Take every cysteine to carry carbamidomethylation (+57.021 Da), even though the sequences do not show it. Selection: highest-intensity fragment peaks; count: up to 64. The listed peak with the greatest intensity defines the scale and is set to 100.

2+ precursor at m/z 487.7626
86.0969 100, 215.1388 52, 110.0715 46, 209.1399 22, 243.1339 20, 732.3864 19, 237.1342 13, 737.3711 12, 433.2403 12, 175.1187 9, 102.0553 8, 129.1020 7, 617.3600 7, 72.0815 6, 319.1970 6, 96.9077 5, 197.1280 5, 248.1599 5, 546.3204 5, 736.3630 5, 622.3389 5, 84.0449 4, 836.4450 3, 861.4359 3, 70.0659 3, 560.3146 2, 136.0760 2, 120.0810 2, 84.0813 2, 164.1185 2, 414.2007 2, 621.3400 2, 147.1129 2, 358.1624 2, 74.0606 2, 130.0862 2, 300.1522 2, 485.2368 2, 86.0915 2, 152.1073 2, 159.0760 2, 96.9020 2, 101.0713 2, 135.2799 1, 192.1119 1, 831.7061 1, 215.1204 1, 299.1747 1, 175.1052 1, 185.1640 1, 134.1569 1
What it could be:
  LEDAINATK, 45%
  IEDALNATK, 45%
I/L variants: identical fragment masses.
Neutral mass: 973.511 Da
Marked peaks (top candidate):
74.0606 → immonium T
84.0449 → immonium E-H2O
84.0813 → immonium K-NH3
86.0969 → immonium L/I
102.0553 → immonium E
129.1020 → y1-H2O
130.0862 → y1-NH3
147.1129 → y1
215.1388 → a2
243.1339 → b2
248.1599 → y2
319.1970 → y3
358.1624 → b3
414.2007 → internal-DAIN
433.2403 → y4
546.3204 → y5
617.3600 → y6
732.3864 → y7
861.4359 → y8

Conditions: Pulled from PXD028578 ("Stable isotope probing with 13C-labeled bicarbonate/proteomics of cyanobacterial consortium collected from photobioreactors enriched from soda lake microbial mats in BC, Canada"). Sample conditions: organism: cyanobacterial consortium (Candidatus Phormidium alkaliphilum with heterotrophic bacteria); material: cell pellet; treatment: 13C-bicarbonate (2% 13C); setting: stirred photobioreactor, 16:8 h light:dark. Proteolytic enzyme: trypsin. Fragmentation was carried out by HCD, with Q Exactive as the instrument.